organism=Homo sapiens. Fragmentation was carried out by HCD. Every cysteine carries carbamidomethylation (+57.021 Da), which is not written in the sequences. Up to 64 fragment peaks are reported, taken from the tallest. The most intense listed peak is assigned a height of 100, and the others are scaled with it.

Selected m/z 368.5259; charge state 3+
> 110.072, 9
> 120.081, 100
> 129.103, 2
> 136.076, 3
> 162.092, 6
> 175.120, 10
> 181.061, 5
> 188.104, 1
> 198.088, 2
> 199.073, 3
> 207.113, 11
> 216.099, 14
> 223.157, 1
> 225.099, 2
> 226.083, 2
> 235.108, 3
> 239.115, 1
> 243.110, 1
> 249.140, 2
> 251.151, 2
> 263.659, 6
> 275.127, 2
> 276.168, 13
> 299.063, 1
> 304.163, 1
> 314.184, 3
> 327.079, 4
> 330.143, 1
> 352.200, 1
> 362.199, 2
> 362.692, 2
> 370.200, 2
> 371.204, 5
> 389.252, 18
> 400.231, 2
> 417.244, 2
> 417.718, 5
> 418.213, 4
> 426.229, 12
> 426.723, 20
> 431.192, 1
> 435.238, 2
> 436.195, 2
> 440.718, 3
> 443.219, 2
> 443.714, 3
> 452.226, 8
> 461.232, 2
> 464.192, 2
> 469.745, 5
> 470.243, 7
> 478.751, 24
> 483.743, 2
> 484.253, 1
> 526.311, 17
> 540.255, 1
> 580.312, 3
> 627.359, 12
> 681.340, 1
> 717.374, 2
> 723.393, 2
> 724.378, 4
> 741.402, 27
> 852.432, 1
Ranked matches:
* FSQNTHLTR | 99%
Calculated mass: 1102.5520 Da
Cleavages seen: 8 of 8
Observed mass: 1102.556 Da
What each peak is:
> 110.072, 9 (imm. H)
> 120.081, 100 (imm. F)
> 129.103, 2 (?)
> 136.076, 3 (?)
> 162.092, 6 (?)
> 175.120, 10 (y1)
> 181.061, 5 (?)
> 188.104, 1 (int(SQ-CO))
> 198.088, 2 (int(SQ-H2O))
> 199.073, 3 (?)
> 207.113, 11 (a2)
> 216.099, 14 (int(SQ))
> 223.157, 1 (int(HL-CO))
> 225.099, 2 (?)
> 226.083, 2 (?)
> 235.108, 3 (b2)
> 239.115, 1 (int(TH))
> 243.110, 1 (int(QN))
> 249.140, 2 (?)
> 251.151, 2 (int(HL))
> 263.659, 6 (y4 2+)
> 275.127, 2 (?)
> 276.168, 13 (y2)
> 299.063, 1 (?)
> 304.163, 1 (?)
> 314.184, 3 (y5 2+)
> 327.079, 4 (?)
> 330.143, 1 (int(SQN))
> 352.200, 1 (int(THL))
> 362.199, 2 (y6-H2O 2+)
> 362.692, 2 (y6-NH3 2+)
> 370.200, 2 (?)
> 371.204, 5 (y6 2+)
> 389.252, 18 (y3)
> 400.231, 2 (?)
> 417.244, 2 (?)
> 417.718, 5 (?)
> 418.213, 4 (?)
> 426.229, 12 (y7-H2O 2+)
> 426.723, 20 (y7-NH3 2+)
> 431.192, 1 (int(SQNT))
> 435.238, 2 (y7 2+)
> 436.195, 2 (?)
> 440.718, 3 (?)
> 443.219, 2 (?)
> 443.714, 3 (?)
> 452.226, 8 (?)
> 461.232, 2 (?)
> 464.192, 2 (?)
> 469.745, 5 (y8-H2O 2+)
> 470.243, 7 (?)
> 478.751, 24 (y8 2+)
> 483.743, 2 (?)
> 484.253, 1 (?)
> 526.311, 17 (y4)
> 540.255, 1 (?)
> 580.312, 3 (?)
> 627.359, 12 (y5)
> 681.340, 1 (?)
> 717.374, 2 (?)
> 723.393, 2 (y6-H2O)
> 724.378, 4 (y6-NH3)
> 741.402, 27 (y6)
> 852.432, 1 (y7-NH3)